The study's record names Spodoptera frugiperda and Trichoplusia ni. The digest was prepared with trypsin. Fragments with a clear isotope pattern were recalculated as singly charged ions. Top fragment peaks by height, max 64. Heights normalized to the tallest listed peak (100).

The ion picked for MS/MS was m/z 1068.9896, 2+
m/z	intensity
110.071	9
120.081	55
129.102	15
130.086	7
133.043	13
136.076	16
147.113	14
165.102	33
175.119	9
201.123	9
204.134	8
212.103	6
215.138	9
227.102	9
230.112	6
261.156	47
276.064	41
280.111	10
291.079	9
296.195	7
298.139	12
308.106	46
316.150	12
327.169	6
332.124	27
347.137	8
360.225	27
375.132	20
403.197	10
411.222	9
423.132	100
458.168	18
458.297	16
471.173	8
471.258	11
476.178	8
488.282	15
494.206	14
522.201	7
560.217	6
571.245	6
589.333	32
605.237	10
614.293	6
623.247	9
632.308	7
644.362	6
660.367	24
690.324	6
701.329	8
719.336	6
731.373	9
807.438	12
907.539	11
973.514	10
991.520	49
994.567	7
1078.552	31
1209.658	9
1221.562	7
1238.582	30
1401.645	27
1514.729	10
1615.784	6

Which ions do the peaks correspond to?
- imm(F), 120.081
- y1-H2O, 129.102
- y1-NH3, 130.086
- imm(C(cam)), 133.043
- imm(Y), 136.076
- y1, 147.113
- VT internal, 201.123
- y2, 204.134
- TQ-H2O internal, 212.103
- TL internal, 215.138
- TQ internal, 230.112
- y3, 261.156
- C[Carbamidomethyl]D internal, 276.064
- a2, 280.111
- DVT-H2O internal, 298.139
- b2, 308.106
- DVT internal, 316.150
- y4, 360.225
- C[Carbamidomethyl]DV internal, 375.132
- PSFA internal, 403.197
- b3, 423.132
- y5-NH3, 471.258
- C[Carbamidomethyl]DVT internal, 476.178
- y5, 488.282
- a4, 494.206
- b4, 522.201
- y6, 589.333
- b5-H2O, 605.237
- b5, 623.247
- PSFATQ internal, 632.308
- y7, 660.367
- y13 2+, 701.329
- y8, 807.438
- y10-H2O, 973.514
- y10, 991.520
- y11, 1078.552
- y12-NH3, 1221.562
- y12, 1238.582
- y13, 1401.645
- y14, 1514.729
- y15, 1615.784

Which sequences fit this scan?
FC[Carbamidomethyl]DVTLYC[Carbamidomethyl]SPSFATQVGGK 99%

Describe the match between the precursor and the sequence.
Calculation gives m/z 1068.9901, hence an error of -0.5 ppm.

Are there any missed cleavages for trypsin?
No missed cleavages.

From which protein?
LOW QUALITY PROTEIN: uncharacterized protein LOC118278641 (LOC118278641, A0A9R0E5S8, Spodoptera frugiperda), residues 30 to 48; it is shared, with other genes numbering 2.